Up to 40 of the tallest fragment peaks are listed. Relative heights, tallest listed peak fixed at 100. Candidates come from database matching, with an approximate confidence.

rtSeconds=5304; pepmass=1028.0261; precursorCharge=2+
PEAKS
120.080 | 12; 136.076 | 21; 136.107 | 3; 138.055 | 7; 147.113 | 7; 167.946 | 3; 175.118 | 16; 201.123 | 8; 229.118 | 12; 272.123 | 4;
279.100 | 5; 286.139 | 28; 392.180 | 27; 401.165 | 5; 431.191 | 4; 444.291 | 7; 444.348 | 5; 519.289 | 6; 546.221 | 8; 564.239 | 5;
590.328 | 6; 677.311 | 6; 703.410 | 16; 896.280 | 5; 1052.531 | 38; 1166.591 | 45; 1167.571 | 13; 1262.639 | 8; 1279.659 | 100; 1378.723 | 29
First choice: GDLYDLVLNGYELASGSIR 0.50; or GDLYDLVLNGYEIASGSIR 0.50
Peak identities (first sequence):
- imm. Y, 136.076
- y1, 175.118
- SI internal, 201.123
- DL internal, 229.118
- b3, 286.139
- DLY internal, 392.180
- b4-H2O, 431.191
- y5, 519.289
- b5-H2O, 546.221
- b5, 564.239
- y6, 590.328
- b6, 677.311
- y7, 703.410
- y10, 1052.531
- y11, 1166.591
- y12-NH3, 1262.639
- y12, 1279.659
- y13, 1378.723

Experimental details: The peptides result from digestion with trypsin. The measurements were made on Q Exactive.